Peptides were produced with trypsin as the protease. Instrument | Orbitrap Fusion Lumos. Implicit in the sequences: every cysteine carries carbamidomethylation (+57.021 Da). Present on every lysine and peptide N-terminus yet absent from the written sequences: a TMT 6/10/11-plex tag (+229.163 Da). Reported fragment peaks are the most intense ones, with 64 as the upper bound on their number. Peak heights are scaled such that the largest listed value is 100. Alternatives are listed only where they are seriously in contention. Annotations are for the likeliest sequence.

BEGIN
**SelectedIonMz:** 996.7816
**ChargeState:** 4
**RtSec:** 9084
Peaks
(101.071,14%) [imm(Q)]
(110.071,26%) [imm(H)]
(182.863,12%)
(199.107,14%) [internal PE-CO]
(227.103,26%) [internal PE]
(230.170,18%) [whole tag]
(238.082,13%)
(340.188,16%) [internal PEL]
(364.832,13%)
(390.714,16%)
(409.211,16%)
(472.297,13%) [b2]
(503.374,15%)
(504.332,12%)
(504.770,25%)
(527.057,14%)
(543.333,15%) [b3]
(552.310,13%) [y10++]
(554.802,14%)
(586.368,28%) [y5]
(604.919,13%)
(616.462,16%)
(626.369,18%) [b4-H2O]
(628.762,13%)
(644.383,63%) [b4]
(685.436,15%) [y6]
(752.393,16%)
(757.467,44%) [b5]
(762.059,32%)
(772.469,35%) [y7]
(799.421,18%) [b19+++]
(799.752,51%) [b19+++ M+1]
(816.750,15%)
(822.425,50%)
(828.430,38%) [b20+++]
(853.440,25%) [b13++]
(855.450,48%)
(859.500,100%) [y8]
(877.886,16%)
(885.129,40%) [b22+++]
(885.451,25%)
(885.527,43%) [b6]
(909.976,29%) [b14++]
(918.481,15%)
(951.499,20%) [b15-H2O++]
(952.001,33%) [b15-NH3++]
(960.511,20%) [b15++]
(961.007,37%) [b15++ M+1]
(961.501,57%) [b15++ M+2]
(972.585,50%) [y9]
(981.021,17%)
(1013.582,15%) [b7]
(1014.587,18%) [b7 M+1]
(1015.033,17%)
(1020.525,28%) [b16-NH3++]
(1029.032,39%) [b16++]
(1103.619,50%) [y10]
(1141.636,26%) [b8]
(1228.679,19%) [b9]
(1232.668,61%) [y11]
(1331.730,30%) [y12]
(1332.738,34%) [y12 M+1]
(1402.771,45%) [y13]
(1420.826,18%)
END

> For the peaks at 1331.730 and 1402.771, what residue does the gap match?
Measured gap 71.041 versus residue mass 71.037: a match to alanine (A).

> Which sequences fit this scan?
ELATLQQQSPEHNLTHPELSVAVEMLSSVALINR (high)

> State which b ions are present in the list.
b2, b3, b4, b5, b6, b7, b8, b9, b13, b14, b15, b16, b19, b20 and b22.

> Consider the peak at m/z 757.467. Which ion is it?
At m/z 757.467: b5, corresponding to the first 5 residues (ELATL), charge 1+.

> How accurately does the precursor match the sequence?
With a calculated m/z of 996.7820, the error comes to -0.4 ppm.